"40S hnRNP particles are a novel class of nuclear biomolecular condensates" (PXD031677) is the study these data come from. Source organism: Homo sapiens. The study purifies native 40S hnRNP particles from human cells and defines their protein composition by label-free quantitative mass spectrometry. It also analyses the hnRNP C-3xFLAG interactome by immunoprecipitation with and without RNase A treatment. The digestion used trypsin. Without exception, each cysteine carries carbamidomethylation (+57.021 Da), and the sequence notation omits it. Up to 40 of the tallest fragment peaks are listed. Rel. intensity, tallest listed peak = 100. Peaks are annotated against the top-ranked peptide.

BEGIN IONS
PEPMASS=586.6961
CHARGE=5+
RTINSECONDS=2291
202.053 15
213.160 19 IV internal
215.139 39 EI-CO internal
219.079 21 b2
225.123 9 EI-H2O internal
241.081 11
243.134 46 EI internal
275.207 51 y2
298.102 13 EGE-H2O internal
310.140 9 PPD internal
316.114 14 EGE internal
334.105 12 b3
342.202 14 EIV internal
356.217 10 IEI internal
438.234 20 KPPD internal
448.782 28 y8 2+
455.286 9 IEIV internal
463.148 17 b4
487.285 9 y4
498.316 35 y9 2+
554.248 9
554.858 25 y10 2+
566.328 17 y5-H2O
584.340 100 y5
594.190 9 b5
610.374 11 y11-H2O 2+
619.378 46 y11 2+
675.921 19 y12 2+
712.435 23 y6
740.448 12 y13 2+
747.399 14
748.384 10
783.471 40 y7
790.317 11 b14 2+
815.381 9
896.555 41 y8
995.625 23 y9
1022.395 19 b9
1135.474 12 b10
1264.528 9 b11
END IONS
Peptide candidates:
1. AM[Oxidation]DEMNGKEIEGEEIEIVLAKPPDKK [firm, 99%]
Elemental formula: C125H209N31O45S2 | Monoisotopic mass: 2928.4460 Da | Explained intensity: 92% | Bonds covered: 18 of 25 | Organism: Homo sapiens | Order not fixed by the main ion series: A1-M2, N6-E9, G12-E13, P23-D24